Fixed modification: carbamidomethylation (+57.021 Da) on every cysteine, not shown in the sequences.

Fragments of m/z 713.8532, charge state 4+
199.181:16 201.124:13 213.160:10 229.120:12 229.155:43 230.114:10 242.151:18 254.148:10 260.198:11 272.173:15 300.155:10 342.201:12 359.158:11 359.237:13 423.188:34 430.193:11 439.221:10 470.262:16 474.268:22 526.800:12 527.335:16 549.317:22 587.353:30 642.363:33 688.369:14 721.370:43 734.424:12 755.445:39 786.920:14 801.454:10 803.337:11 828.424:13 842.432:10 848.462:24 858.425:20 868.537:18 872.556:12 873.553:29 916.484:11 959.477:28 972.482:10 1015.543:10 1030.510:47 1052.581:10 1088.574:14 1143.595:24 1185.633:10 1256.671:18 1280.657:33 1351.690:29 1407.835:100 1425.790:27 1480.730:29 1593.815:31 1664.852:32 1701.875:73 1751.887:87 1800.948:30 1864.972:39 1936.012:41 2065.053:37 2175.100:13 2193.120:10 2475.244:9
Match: GSGSAQATQEALSALEAHIATHGDGFLRG (firm, 99%)
Theoretical neutral mass: 2851.3849 Da; Share of listed intensity explained: 40%; Protein's organism: Streptomyces rimosus; Measured neutral mass: 2851.384 Da
Fragment assignments:
y5 549.32
y7 721.37
y8 858.43
y9 959.48
y10 1030.51
y11 1143.60
y12 1280.66
y13 1351.69
y14 1480.73
y15 1593.82
y16 1664.85
y17 1751.89
y18 1864.97
y19 1936.01
y20 2065.05
y21 2193.12
y21-H2O 2175.10
y24-H2O 2475.24
int TQE 359.16
int ATQE 430.19

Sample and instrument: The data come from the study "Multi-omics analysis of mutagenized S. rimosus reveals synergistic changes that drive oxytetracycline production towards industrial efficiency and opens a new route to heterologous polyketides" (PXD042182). This sample is of Streptomyces rimosus subsp. rimosus origin. Experimental condition: material: cells. The protein sample was treated with trypsin for digestion. Data acquired on Q Exactive HF. Note that fragments of known charge are reported as if singly charged.